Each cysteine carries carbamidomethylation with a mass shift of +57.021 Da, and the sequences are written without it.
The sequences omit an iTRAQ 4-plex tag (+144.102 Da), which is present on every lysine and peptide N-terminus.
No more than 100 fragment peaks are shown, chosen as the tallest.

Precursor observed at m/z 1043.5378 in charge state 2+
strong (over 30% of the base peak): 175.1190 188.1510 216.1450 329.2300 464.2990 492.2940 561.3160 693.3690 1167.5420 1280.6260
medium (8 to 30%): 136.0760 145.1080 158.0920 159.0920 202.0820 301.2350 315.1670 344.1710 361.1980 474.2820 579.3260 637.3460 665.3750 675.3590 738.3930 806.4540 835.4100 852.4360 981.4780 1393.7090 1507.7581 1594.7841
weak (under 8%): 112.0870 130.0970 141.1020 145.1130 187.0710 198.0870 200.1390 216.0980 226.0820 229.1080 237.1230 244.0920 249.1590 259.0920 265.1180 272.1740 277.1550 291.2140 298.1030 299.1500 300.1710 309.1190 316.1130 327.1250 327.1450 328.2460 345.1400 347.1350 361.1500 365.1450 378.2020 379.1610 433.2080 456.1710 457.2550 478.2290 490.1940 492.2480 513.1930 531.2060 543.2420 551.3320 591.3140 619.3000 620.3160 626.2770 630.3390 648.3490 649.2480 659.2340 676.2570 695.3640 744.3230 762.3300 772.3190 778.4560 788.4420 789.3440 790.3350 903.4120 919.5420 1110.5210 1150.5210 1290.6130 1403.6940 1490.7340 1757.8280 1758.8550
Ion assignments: 112.0870 immonium R-NH3 | 136.0760 immonium Y | 145.1080 intact tag | 158.0920 y1-NH3 | 159.0920 immonium W | 175.1190 y1 | 187.0710 int GE | 188.1510 a1 | 198.0870 int NT-H2O | 202.0820 int SN | 216.0980 int NT | 216.1450 b1 | 226.0820 int EN-H2O | 237.1230 int TY-CO | 244.0920 int EN | 249.1590 int LY-CO | 259.0920 int EE | 265.1180 int TY | 272.1740 int LW-CO | 277.1550 int LY | 298.1030 int GEE-H2O | 300.1710 int LW | 301.2350 a2 | 315.1670 int SNI | 316.1130 int GEE | 329.2300 b2 | 344.1710 y2-NH3 | 345.1400 int ENT | 347.1350 int YSN-H2O | 361.1500 int NTY-H2O | 361.1980 y2 | 365.1450 int YSN | 378.2020 int TYL | 379.1610 int NTY | 457.2550 y3-NH3 | 464.2990 a3 | 474.2820 y3 | 478.2290 int LYSN | 492.2480 int NTYL | 492.2940 b3 | 551.3320 a4 | 561.3160 b4-H2O | 579.3260 b4 | 620.3160 y4-NH3 | 637.3460 y4 | 665.3750 a5 | 675.3590 b5-H2O | 693.3690 b5 | 738.3930 y5 | 778.4560 a6 | 788.4420 b6-H2O | 806.4540 b6 | 835.4100 y6-NH3 | 852.4360 y6 | 919.5420 b7 | 981.4780 y7 | 1110.5210 y8 | 1150.5210 y9-NH3 | 1167.5420 y9 | 1280.6260 y10 | 1393.7090 y11 | 1490.7340 y12-NH3 | 1507.7581 y12 | 1594.7841 y13
Best candidate: ALYSNILGEENTYLWR, probability 99%
Modifications: only the fixed ones | Formula: C93[13C]3H144N23[15N]O28 | Explained intensity: 88% | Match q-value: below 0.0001 | Source protein: Solute carrier family 25 member 3 (Slc25a3, Q8VEM8) | Protein positions: 141-156 | Species: Mus musculus | Measured neutral mass: 2085.061 Da | Residues whose order the peaks leave open: none

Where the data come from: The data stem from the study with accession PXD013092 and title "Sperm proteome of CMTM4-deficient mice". The sample comes from Mus musculus. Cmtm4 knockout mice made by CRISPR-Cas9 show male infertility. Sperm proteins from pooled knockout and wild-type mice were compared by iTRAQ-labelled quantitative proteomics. Proteins were subjected to digestion with trypsin. Instrument for these spectra: Q Exactive.